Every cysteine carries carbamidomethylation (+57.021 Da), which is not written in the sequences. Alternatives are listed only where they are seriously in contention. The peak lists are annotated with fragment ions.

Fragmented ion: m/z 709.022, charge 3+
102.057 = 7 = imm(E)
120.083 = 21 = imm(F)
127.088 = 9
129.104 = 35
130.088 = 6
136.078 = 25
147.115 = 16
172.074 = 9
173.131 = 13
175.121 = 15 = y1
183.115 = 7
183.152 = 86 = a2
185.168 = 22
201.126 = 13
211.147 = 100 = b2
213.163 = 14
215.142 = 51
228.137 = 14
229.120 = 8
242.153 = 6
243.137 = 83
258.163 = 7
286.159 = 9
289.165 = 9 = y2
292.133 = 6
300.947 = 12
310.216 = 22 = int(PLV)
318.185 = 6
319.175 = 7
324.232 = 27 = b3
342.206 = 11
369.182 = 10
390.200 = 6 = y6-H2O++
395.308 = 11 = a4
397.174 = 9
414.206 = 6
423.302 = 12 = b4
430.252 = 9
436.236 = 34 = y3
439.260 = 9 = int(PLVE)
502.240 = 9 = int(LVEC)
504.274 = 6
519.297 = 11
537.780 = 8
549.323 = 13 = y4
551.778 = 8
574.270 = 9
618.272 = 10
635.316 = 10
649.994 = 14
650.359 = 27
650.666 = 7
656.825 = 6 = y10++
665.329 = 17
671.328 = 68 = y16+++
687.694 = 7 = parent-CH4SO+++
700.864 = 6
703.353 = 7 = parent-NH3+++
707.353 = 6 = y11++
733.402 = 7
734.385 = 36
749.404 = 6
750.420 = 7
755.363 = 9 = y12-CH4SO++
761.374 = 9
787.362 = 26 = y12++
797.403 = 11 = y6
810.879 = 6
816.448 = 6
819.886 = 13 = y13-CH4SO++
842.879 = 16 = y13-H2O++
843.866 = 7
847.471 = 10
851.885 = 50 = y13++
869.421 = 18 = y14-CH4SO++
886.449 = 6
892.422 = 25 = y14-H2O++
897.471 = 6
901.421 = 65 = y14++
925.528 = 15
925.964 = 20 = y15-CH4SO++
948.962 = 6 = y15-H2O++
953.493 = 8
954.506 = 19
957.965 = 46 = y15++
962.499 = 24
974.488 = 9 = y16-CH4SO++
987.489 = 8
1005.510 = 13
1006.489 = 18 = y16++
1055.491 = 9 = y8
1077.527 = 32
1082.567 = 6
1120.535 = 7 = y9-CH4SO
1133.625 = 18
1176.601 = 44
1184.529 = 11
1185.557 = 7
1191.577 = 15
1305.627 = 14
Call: LPLVECTKEEEM[Oxidation]TIFNR
Certainty: firm, 99%
Chemical formula: C91H149N23O31S2
Explained intensity: 48%
Bonds covered: 13 of 16
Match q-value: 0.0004
Source protein: 4-hydroxy-tetrahydrodipicolinate synthase (dapA, A0AAW9JYF3)
Location: 271-287
Protein's organism: Carnobacterium maltaromaticum
Observed mass: 2124.044 Da
Order not fixed by the main ion series: K8-E9, M12-T13
Probable co-eluting peptide: IEVDNIVMEEVK, charge 2, m/z 709.38; its peaks: 147.12 -> y1, 243.14 -> b2, 342.21 -> b3, 504.27 -> y4, 635.32 -> y5, 734.39 -> y6, 847.47 -> y7

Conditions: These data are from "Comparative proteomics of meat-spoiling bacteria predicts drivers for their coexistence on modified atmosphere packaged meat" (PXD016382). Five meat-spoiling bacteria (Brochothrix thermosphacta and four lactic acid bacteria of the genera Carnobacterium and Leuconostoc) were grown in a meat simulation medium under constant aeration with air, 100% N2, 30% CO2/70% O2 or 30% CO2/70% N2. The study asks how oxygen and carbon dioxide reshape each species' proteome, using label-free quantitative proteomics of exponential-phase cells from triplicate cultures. Sample details: material: bacterial cells; medium: meat simulation medium; time: exponential growth phase. Digest: trypsin. Instrument and fragmentation method: Q Exactive HF-X, HCD.